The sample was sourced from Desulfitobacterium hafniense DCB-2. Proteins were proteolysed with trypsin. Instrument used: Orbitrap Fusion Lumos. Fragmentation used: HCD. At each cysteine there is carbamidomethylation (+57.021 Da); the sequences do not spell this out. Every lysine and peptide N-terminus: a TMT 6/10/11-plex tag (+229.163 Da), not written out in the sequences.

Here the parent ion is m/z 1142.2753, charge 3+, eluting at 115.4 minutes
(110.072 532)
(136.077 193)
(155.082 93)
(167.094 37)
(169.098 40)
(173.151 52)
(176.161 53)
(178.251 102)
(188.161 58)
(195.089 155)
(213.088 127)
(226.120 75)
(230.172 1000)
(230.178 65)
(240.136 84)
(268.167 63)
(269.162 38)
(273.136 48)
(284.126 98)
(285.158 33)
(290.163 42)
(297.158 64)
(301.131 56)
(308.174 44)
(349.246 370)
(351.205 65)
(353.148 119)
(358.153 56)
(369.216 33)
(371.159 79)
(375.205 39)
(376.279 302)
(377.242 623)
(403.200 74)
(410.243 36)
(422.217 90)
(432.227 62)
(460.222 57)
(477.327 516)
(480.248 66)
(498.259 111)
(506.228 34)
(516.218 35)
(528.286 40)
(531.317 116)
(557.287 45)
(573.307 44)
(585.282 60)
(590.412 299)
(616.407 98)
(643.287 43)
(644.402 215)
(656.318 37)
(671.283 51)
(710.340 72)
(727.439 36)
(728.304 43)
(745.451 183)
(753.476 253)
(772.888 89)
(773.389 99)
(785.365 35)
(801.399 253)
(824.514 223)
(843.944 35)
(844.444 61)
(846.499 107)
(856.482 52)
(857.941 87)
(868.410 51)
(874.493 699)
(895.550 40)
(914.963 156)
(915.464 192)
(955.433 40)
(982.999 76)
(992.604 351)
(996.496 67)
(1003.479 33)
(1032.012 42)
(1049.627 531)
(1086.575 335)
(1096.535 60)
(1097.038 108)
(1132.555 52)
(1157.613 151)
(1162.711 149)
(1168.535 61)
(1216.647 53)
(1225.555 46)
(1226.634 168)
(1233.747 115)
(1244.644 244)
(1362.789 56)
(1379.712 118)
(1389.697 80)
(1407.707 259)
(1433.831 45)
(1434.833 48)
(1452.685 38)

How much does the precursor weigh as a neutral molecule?
The neutral mass is 3423.804 Da, from (m/z − 1.00728) × 3.

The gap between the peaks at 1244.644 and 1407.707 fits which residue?
Between the peaks lies a gap of 163.063, matching tyrosine (Y), for which the residue mass is 163.063.

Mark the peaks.
y1 +K = 376.279, y2 +T = 477.327, y3 +I = 590.412, y4 +Y = 753.476, y5 +A = 824.514, y6 +A = 895.550, y7 +P = 992.604, y8 +G = 1049.627, y9 +L = 1162.711, y10 +A = 1233.747, y11 +E = 1362.789, y12 +A = 1433.831, b1 +F = 377.242, b3 +PG = 531.317, b4 +L = 644.402, b5 +T = 745.451, b6 +E = 874.493, b8 +PD = 1086.575, b9 +A = 1157.613, b10 +S = 1244.644, b11 +Y = 1407.707, b12 2+ +H = 772.888, b13 2+ +G = 801.399, b14 2+ +L = 857.941, b15 2+ +N = 914.963, b16 2+ +Y = 996.496, b17 2+ +A = 1032.012, b18 2+ +E = 1096.535, b5-H2O = 727.439, b6-H2O = 856.482, b10-H2O = 1226.634, b11-H2O = 1389.697, a1 = 349.246, a4 = 616.407, a6 = 846.499, a10 = 1216.647, a11 = 1379.712, int. PG = 155.082, int. HG-CO = 167.094, int. PA = 169.098, int. HG = 195.089, int. PD = 213.088, int. GPA = 226.120, int. PAA = 240.136, int. PGL = 268.167, int. YH-CO = 273.136, int. PDA = 284.126, int. GLN = 285.158, int. GPAA = 297.158, int. YH = 301.131, int. HGL = 308.174, int. YHG = 358.153, int. PGLT = 369.216, int. PDAS = 371.159, int. PAAY = 403.200, int. HGLN = 422.217, int. PGLTE = 498.259, int. PDASYH = 671.283, immonium H = 110.072, immonium Y = 136.077, intact tag = 230.172, b12 2+ isotope = 773.389, b15 2+ isotope = 915.464, b18 2+ isotope = 1097.038, y12 isotope = 1434.833

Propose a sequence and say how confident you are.
FPGLTEPDASYHGLNYAEALGPAAYITK, almost certain, 99%

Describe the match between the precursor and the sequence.
The computed m/z is 1142.2658; the error is therefore +8.3 ppm.

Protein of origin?
O-acetylhomoserine/O-acetylserine sulfhydrylase (Dhaf_1146, B8G0Z0), residues 236 to 263.

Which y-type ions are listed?
y1, y2, y3, y4, y5, y6, y7, y8, y9, y10, y11 and y12.

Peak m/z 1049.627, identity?
m/z 1049.627, ion y8, the last 8 residues (GPAAYITK), charge 1+.